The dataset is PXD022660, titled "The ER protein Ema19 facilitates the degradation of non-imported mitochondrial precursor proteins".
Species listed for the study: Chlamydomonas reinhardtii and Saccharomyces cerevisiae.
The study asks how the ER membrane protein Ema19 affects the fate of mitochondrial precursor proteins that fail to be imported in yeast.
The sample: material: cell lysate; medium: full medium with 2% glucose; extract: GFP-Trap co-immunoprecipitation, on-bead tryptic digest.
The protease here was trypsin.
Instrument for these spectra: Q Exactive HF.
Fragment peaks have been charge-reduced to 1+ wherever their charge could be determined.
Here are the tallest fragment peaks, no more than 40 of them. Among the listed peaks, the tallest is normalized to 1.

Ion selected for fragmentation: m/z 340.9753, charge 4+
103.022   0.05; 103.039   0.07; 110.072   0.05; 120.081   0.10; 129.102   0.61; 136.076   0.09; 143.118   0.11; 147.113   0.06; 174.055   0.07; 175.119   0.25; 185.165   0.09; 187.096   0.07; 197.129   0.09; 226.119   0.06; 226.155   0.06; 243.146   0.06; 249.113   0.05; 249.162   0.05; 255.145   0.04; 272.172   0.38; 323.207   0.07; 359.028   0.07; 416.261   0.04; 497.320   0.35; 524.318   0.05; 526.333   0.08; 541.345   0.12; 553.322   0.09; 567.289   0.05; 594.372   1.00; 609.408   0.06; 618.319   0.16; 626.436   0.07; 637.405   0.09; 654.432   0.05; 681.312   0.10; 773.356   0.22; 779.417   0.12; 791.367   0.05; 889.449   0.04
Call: IKGINKIPPKPR (98%)
PTMs: none
Elemental formula: C63H113N19O14
Theoretical neutral mass: 1359.8714 Da
Cleavages seen: 6 of 11
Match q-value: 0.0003
Order not fixed by the main ion series: I1-N5, P9-K10
Peaks accounted for:
175.119 → y1
226.155 → internal-PK
243.146 → internal-NK
249.162 → y4++
255.145 → y2-NH3
272.172 → y2
323.207 → internal-PPK
497.320 → y4
526.333 → b5
594.372 → y5
626.436 → a6
637.405 → b6-NH3
654.432 → b6